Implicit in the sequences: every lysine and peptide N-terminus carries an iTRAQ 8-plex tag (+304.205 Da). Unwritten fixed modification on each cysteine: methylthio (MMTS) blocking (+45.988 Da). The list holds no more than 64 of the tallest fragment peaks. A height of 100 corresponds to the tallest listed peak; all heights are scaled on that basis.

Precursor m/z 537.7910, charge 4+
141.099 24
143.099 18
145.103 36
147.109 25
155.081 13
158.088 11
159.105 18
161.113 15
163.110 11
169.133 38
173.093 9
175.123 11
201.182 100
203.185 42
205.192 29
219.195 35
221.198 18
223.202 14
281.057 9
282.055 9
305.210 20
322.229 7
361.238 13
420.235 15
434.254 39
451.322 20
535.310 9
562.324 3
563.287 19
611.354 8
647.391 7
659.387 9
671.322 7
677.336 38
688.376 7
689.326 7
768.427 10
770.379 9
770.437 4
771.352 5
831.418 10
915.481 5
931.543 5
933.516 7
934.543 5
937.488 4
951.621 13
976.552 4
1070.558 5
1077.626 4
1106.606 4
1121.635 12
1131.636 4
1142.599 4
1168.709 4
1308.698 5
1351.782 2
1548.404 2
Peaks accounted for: 434.254: b1; 677.336: b4; 451.322: y1; 563.287: b2; 361.238: y3(2+); 1121.635: y7; 831.418: b6; 535.310: a2; 659.387: y9(2+)
Best candidate: EEGGPGPVSTPDNRK 98%
Formula: C77[13C]14H150N26[15N]2O31
Monoisotopic mass: 2147.1432 Da
Cleavages seen: 7 of 14
Species: Homo sapiens
Measured neutral mass: 2147.135 Da
Order not fixed by the main ion series: P5-G6, P7-V8, S9-D12, N13-R14

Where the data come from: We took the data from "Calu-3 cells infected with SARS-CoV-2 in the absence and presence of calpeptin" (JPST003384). The sample originates from Homo sapiens. Conditions of this sample: strain: Calu-3; material: cells. The peptides result from digestion with trypsin. Instrument used: TripleTOF 5600.